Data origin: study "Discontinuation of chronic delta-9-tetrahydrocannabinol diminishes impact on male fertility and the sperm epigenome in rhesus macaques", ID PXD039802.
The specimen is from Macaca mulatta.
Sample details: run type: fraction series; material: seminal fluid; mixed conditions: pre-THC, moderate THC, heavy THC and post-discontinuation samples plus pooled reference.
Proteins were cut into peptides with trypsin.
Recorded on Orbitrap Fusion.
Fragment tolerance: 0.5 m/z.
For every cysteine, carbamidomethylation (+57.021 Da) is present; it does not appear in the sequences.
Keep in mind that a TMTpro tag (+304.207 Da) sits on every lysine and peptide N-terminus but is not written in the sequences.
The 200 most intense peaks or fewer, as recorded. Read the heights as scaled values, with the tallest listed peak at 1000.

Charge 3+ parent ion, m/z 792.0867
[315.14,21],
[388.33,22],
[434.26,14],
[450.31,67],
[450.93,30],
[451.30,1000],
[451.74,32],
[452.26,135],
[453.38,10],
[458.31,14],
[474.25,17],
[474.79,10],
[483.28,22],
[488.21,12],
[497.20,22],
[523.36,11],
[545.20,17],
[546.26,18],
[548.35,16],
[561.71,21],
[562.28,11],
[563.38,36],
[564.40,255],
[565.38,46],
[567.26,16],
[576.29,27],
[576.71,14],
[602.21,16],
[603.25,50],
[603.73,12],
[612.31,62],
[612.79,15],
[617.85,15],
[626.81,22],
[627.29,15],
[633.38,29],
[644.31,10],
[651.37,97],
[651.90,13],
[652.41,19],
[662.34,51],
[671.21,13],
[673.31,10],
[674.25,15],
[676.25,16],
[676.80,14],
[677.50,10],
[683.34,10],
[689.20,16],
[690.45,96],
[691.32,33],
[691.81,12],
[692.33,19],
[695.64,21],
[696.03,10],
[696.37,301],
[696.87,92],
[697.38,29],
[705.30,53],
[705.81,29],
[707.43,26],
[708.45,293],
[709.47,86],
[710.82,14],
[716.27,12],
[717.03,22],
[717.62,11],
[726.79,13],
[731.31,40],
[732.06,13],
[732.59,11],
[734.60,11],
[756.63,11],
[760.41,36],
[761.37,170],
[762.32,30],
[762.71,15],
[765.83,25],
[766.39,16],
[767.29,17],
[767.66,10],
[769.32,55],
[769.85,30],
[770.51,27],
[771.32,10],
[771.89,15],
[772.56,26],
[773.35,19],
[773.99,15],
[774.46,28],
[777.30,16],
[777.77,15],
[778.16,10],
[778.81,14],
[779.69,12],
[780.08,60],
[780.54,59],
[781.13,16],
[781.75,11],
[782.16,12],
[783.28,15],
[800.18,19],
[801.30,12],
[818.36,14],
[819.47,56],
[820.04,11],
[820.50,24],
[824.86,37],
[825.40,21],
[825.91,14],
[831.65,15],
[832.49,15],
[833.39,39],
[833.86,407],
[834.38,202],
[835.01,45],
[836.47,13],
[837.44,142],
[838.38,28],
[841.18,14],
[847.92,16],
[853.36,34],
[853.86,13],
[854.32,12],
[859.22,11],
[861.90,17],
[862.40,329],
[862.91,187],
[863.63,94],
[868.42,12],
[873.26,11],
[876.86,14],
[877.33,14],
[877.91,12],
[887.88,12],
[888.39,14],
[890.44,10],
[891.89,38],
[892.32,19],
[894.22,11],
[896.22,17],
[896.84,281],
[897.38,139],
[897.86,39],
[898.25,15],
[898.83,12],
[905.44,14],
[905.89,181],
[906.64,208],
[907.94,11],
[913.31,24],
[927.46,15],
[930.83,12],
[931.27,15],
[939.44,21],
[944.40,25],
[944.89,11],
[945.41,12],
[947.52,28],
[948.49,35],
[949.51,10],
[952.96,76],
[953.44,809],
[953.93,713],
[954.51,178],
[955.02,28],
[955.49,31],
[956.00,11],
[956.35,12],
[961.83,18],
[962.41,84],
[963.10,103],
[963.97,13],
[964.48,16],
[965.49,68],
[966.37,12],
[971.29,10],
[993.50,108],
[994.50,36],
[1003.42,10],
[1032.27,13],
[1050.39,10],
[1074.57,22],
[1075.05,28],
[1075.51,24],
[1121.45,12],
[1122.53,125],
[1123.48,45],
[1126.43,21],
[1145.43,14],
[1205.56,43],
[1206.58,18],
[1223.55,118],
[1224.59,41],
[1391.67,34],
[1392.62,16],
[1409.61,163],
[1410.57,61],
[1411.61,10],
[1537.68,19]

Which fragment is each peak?
* 451.30 = y1
* 483.28 = y6++
* 561.71 = b7++
* 563.38 = b2
* 564.40 = y2
* 565.38 = y2 M+1
* 576.29 = y7++
* 612.31 = b8++
* 626.81 = y8++
* 633.38 = y3-H2O
* 651.37 = y3
* 662.34 = b3
* 690.45 = y4-H2O
* 696.37 = b9-H2O++
* 705.30 = b9++
* 708.45 = y4
* 709.47 = y4 M+1
* 761.37 = b4
* 762.32 = b4 M+1
* 769.32 = b10++
* 819.47 = y5-H2O
* 833.86 = b11++
* 837.44 = y5
* 838.38 = y5 M+1
* 862.40 = b5 or b12++
* 896.84 = b13-H2O++
* 905.89 = b13++
* 906.64 = y13++
* 947.52 = y6-H2O
* 948.49 = y6-NH3
* 949.51 = y6-NH3 M+1
* 953.44 = b14-H2O++
* 965.49 = y6
* 966.37 = y6 M+1
* 993.50 = b6
* 994.50 = b6 M+1
* 1122.53 = b7
* 1123.48 = b7 M+1
* 1205.56 = b8-H2O
* 1206.58 = b8-H2O M+1
* 1223.55 = b8
* 1224.59 = b8 M+1
* 1391.67 = b9-H2O
* 1392.62 = b9-H2O M+1
* 1409.61 = b9
* 1410.57 = b9 M+1

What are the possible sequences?
EEVVTMETWQEGSLK 99%

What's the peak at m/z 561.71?
m/z 561.71 = b7++; the first 7 residues (EEVVTME), charge 2+.

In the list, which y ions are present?
y1, y2, y3, y4, y5, y6, y7, y8 and y13.

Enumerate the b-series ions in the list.
b2, b3, b4, b6, b7, b8, b9, b10, b11 and b13.

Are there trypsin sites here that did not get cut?
Missed sites: 0.